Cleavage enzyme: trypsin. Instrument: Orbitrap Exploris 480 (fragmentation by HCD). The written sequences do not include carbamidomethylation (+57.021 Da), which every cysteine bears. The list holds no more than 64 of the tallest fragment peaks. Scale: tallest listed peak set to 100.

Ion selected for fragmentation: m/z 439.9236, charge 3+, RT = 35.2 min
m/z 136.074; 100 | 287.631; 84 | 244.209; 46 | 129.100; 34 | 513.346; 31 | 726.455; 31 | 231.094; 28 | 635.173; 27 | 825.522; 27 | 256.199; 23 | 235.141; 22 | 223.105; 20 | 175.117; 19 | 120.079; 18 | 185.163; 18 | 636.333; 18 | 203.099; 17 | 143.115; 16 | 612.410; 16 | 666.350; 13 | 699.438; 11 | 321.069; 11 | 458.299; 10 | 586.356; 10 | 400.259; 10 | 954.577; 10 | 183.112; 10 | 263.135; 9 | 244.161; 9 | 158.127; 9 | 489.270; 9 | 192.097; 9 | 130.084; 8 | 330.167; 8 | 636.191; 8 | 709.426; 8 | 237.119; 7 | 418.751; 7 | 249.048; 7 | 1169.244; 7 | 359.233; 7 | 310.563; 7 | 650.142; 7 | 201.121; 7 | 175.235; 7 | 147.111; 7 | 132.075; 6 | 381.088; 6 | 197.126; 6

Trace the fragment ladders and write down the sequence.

The precursor at m/z 439.9236, charge 3+, has a neutral mass of 1316.749 Da.

Start at 19.018 (water plus a proton) and follow the y series from the C-terminus:
y1 147.111: +128.093 = K
y2 244.161: +97.050 = P
y3 400.259: +156.098 = R
y4 513.346: +113.087 = L/I
y5 612.410: +99.064 = V
y6 726.455: +114.045 = N
y7 825.522: +99.067 = V
y8 954.577: +129.055 = E
What is left from the last y ion to MH+: 363.18 = an unassigned stretch

Together the steps give (363.18 Da)EVNVLRPK, with each open stretch written as its mass. Read L as L or I.

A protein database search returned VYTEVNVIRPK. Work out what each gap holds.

Gap 363.18 -> VYT (363.179)
Total: 1316.745 Da calculated, 1316.749 Da from the precursor.

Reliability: 0.99
Peak annotations: y_1-H2O = 129.100, y_1-NH3 = 130.084, Y immonium = 136.074, y_1 = 147.111, a_2 = 235.141, y_2 = 244.161, b_2 = 263.135, y_3 = 400.259, y_4 = 513.346, y_5 = 612.410, y_6-NH3 = 709.426, y_6 = 726.455, y_7 = 825.522, y_8 = 954.577